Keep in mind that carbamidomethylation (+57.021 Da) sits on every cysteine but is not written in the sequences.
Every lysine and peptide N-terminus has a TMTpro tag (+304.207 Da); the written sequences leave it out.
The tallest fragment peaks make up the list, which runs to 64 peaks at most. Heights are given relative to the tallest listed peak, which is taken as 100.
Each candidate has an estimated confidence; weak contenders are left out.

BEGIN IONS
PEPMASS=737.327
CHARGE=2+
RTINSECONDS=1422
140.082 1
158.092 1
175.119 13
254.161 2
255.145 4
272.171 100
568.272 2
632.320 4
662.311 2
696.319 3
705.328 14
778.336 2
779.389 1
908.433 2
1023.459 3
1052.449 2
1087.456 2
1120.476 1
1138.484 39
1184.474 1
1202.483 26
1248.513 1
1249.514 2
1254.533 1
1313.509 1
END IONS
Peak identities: 175.119: y1 +R, 272.171: y2 +P, 778.336: y6, 696.319: b3 +M[Oxidation]ED, 1087.456: b6 +FED, 1202.483: b7 +D, 158.092: y1-NH3, 254.161: y2-H2O, 255.145: y2-NH3, 632.320: b3-CH4SO, 779.389: b4-CH4SO, 908.433: b5-CH4SO, 1023.459: b6-CH4SO, 1138.484: b7-CH4SO, 1184.474: b7-H2O, 705.328: parent-CH4SO++
ID: M[Oxidation]EDFEDDPR
Estimated probability: 99%
Formula: C55[13C]7H93N13[15N]2O24S
Intensity explained: 94%
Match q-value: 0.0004
Protein's organism: Mus musculus
Order not fixed by the main ion series: M1-D3, F4-D6

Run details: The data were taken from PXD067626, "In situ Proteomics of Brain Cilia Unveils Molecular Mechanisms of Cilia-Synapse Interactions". The sample was obtained from Mus musculus. Recorded for this sample: extract: streptavidin-enriched biotinylated proteins; fraction: fraction 1. The proteins had been digested by trypsin. Dissociation method: HCD.